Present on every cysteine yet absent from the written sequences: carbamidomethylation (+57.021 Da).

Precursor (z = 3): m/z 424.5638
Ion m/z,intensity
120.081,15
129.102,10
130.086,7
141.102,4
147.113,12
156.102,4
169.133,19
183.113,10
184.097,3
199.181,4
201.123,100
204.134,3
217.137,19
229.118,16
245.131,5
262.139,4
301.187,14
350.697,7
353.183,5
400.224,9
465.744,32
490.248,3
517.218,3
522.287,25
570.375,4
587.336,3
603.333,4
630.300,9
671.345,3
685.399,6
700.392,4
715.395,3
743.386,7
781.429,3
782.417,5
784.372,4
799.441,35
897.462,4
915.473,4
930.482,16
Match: DLLMNDRLPGK, 99%
Modified residues: none
Theoretical neutral mass: 1270.6704 Da
Precursor error: -0.6 ppm
Explained intensity: 73%
Measured neutral mass: 1270.670 Da
Residues whose order the peaks leave open: D1-L2, R7-L8
Fragment ions: y1 = 147.113, y2 = 204.134, y3 = 301.187, y5 = 570.375, y6 = 685.399, y7 = 799.441, y7^2 = 400.224, y8 = 930.482, y8^2 = 465.744, y9^2 = 522.287, b2 = 229.118, y1-18 = 129.102, y1-17 = 130.086, y7-18 = 781.429, y7-17 = 782.417, a2 = 201.123, internal LM-28 = 217.137, internal LM = 245.131, internal MNDR = 517.218

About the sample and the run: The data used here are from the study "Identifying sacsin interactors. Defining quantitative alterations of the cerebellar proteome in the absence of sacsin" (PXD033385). The study covers Homo sapiens and Mus musculus. Experimental condition: strain: C57BL/6; material: cerebellum; genotype: wild type; extract: whole tissue lysate (8 M urea); method: Orbitrap Exploris 480. The digesting enzyme was trypsin. Frag. method: HCD.